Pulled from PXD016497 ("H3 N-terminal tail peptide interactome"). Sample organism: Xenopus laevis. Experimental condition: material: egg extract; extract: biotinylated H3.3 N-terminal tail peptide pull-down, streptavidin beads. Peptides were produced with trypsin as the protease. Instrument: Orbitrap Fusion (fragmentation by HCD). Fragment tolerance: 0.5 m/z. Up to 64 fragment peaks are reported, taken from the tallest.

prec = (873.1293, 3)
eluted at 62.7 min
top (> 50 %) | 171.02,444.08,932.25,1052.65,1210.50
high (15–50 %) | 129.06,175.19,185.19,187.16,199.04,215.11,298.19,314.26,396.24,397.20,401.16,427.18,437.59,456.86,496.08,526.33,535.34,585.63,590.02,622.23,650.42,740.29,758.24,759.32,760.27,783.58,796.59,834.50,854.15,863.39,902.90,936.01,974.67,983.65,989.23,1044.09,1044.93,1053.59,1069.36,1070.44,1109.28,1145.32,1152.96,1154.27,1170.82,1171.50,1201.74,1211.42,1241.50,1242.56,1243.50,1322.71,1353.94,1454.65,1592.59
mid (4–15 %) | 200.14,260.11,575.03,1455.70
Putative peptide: VVDSLQLTAVHNVATPVDWKPGDR, 0.99
PTMs: none; Formula: C116H185N33O36; Monoisotopic mass: 2616.3660 Da; Intensity explained: 47%; Bonds covered: 13 of 23; Observed mass: 2616.366 Da
Assignments: 1210.50 is y22²⁺ | 171.02 is a2 | 444.08 is y4 | 1052.65 is y19²⁺ | 932.25 is y17²⁺ | 1069.36 is y9 | 199.04 is b2 | 758.24 is y6 | 175.19 is y1 | 535.34 is y9²⁺ | 796.59 is y14²⁺ | 1241.50 is y11 | 496.08 is b5-H2O | 1109.28 is y20²⁺ | 1242.56 is y11 iso1 | 1152.96 is y21²⁺ | 740.29 is y6-H2O | 401.16 is b4 | 1454.65 is y13 | 585.63 is y10²⁺ | 1455.70 is y13 iso1